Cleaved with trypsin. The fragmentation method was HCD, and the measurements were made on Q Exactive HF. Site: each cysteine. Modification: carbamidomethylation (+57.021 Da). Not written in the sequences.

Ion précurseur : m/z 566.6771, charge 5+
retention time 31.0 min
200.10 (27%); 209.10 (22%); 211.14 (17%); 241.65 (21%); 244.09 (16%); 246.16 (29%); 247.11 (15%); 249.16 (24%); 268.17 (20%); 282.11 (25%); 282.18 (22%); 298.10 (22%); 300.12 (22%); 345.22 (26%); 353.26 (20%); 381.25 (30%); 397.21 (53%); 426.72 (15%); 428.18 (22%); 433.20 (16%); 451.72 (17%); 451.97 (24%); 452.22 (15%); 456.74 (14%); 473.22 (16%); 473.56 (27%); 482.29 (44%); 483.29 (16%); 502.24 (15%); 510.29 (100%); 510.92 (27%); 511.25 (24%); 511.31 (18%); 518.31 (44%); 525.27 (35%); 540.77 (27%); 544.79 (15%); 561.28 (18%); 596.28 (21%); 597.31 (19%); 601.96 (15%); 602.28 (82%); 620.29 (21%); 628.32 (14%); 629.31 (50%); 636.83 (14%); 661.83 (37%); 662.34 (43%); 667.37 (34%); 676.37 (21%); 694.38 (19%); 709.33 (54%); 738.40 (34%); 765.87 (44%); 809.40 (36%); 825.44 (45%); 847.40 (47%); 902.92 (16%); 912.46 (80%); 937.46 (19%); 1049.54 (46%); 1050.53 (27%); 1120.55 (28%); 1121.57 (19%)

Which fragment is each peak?
y2 246.16, y3 345.22, y4 482.29, y4++ 241.65, y6 667.37, y7 738.40, y8 825.44, y9 912.46, y9++ 456.74, y10 1049.54, y10++ 525.27, y11 1120.55, y12++ 629.31, y13++ 709.33, y13+++ 473.22, y14++ 765.87, y14+++ 510.92, y15++ 847.40, b2 211.14, b3 282.18, b4 381.25, b5 510.29, b7 694.38, b8 809.40, b9 937.46, y16-NH3++ 902.92, b7-H2O 676.37, a4 353.26, QA internal 200.10, HA internal 209.10, DQ internal 244.09, PAV internal 268.17, PSD-H2O internal 282.11, CH internal 298.10, PSD internal 300.12, PAVE internal 397.21, PSDQ internal 428.18, HAHS internal 433.20, y13+++ 13C 473.56

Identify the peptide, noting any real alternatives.
LPAVEPSDQAQYLCHAHSSAGQHVAR
Confidence: 0.99

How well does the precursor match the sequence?
Computed m/z 566.6755, giving +2.8 ppm error.

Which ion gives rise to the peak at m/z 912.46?
m/z 912.46 is due to y9, that is, the last 9 residues (SSAGQHVAR), charge 1+.

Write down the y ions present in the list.
y2, y3, y4, y6, y7, y8, y9, y10, y11, y12, y13, y14 and y15.